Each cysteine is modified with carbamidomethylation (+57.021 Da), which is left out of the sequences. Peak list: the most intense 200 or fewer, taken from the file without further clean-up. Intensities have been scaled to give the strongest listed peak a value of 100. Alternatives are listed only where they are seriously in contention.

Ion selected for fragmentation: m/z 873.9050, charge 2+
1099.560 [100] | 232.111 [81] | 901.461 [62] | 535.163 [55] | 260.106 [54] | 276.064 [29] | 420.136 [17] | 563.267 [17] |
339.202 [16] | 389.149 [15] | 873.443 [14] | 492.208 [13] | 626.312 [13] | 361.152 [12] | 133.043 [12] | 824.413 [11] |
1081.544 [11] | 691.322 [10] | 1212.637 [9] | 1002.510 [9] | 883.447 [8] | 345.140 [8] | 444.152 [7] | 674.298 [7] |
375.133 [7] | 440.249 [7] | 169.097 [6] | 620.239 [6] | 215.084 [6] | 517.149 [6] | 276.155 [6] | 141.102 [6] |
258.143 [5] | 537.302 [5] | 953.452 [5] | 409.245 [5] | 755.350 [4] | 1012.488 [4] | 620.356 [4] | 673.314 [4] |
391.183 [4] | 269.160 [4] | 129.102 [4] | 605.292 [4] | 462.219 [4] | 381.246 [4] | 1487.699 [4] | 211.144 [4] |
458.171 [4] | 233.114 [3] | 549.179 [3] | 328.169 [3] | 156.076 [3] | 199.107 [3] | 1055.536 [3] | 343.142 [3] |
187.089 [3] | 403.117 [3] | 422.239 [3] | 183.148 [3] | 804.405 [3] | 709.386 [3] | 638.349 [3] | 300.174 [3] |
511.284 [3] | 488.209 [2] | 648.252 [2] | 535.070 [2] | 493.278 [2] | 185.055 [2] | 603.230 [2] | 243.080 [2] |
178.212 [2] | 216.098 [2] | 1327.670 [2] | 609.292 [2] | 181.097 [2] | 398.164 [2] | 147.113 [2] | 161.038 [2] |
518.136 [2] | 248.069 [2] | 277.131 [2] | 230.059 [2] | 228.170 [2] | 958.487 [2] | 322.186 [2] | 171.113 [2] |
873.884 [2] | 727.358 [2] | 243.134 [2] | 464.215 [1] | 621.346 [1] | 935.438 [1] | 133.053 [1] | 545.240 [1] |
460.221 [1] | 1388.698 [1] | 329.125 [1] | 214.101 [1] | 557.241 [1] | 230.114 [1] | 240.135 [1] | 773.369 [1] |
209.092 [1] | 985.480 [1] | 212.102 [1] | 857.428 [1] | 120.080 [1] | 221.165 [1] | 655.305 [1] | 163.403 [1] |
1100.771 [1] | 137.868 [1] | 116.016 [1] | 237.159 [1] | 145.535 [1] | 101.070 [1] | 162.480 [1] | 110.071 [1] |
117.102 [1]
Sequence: CVCDIPTPLQTADEK [99%]
Modified residues: only the fixed ones
Calculated mass: 1745.7964 Da
Precursor mass error: -0.6 ppm
Intensity explained: 74%
Bonds covered: 13 of 14
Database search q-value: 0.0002
Precursor neutral mass: 1745.795 Da
Annotation: y10+ (1099.560) | a2+ (232.111) | y8+ (901.461) | b4+ (535.163) | b2+ (260.106) | int(CD) (276.064) | b3+ (420.136) | y5+ (563.267) | int(PLQ) (339.202) | int(CDI) (389.149) | int(PLQTAD) (626.312) | a1+ (133.043) | y10-H2O+ (1081.544) | y6+ (691.322) | y11+ (1212.637) | y9+ (1002.510) | y8-H2O+ (883.447) | y6-NH3+ (674.298) | int(VCD) (375.133) | int(TPLQ) (440.249) | b4-H2O+ (517.149) | y2+ (276.155) | y2-H2O+ (258.143) | int(PTPLQ) (537.302) | int(IPTP) (409.245) | y6-H2O+ (673.314) | y3+ (391.183) | y1-H2O+ (129.102) | y4+ (462.219) | y13+ (1487.699) | int(IP) (211.144) | a2+ 13C (233.114) | int(PT) (199.107) | int(IP-CO) (183.148) | y7+ (804.405) | int(PTPLQT) (638.349) | int(PLQTA) (511.284) | b5+ (648.252) | y12+ (1327.670) | int(PT-H2O) (181.097) | y1+ (147.113) | int(CD-CO) (248.069) | int(PT-CO) (171.113) | int(QT) (230.114) | y9-NH3+ (985.480) | int(QT-H2O) (212.102) | imm Q (101.070)

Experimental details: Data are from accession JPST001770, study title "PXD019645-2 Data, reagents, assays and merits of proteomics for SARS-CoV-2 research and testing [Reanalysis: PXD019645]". The digesting enzyme was trypsin. Tandem mass spectra were obtained on Orbitrap Fusion Lumos.